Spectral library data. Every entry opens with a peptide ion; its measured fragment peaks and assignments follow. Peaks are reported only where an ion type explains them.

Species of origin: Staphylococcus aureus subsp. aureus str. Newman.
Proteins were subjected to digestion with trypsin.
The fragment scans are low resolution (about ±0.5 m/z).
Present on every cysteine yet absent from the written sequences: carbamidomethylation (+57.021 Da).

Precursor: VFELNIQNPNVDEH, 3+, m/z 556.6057
219.24 63 a(2)
247.09 145 b(2)
285.25 31 y(2)
355.74 878 y(6)++
358.78 98 b(6)++
376.17 93 b(3)
400.25 117 y(3)
412.67 164 y(7)++
476.75 242 y(8)++
479.81 207 b(8)++
533.33 311 y(9)++
603.39 526 b(5)
613.30 130 y(5)
635.09 127 b(11)++
710.39 999 y(6)
716.50 206 b(6)
785.18 129 y(13)++
824.38 550 y(7)
825.38 72 y(7) M+1
935.49 27 y(8)-NH3
952.59 64 y(8)
958.55 221 b(8)
Reliability: near certain